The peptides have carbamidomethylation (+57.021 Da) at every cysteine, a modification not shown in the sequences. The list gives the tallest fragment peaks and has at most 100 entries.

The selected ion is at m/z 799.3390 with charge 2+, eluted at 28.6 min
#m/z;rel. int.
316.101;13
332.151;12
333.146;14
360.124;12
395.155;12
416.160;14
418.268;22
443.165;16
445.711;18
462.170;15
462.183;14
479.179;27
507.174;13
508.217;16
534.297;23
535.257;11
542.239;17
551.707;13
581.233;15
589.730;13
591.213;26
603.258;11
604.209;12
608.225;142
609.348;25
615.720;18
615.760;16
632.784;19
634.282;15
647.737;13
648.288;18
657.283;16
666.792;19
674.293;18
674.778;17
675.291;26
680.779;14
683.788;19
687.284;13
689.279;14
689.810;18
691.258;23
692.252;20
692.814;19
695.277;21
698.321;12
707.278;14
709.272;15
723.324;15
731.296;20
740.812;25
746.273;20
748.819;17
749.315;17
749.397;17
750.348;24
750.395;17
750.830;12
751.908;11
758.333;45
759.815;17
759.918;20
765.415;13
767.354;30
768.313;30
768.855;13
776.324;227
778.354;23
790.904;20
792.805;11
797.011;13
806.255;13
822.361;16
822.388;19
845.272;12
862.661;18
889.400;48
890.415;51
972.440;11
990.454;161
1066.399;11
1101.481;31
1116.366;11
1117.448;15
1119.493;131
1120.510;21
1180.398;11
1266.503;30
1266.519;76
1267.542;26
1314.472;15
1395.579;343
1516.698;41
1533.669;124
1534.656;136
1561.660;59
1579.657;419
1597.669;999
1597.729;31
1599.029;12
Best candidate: TTEM[+15.9949]ETIY[+79.9663]DLGTK (confidence 99%)
PTMs: oxidation on M4 and phosphorylation on Y8
Formula: C64H105N14O29PS
Theoretical neutral mass: 1596.6630 Da
Bond coverage: 8 of 12
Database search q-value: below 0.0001
From protein: RuvB-like 2 (RUVBL2, Q9Y230)
Taxon: Homo sapiens
Measured neutral mass: 1596.663 Da
Residues the ladder does not order: Y8-D9, L10-K13
Peak identities: 1597.669 [precursor] | 1395.579 [y11] | 776.324 [y6] | 990.454 [y8] | 608.225 [b5] | 1119.493 [y9] | 1266.519 [y10] | 889.400 [y7] | 1101.481 [y9-H2O] | 479.179 [b4] | 750.348 [precursor-H3PO4++] | 691.258 [b6-H2O] | 418.268 [y4] | 749.315 [y12++ iso1] | 748.819 [y12++] | 822.361 [b7] | 709.272 [b6] | 689.279 [y11-H2O++] | 507.174 [int. TEM[+15.9949]E] | 332.151 [b3] | 1180.398 [b9] | 972.440 [y8-H2O]

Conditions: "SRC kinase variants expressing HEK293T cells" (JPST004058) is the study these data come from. The sample derives from Homo sapiens. Sample conditions: strain: HEK293T; material: cell lysate; extract: TiO2 phosphopeptide enrichment. Protease: trypsin.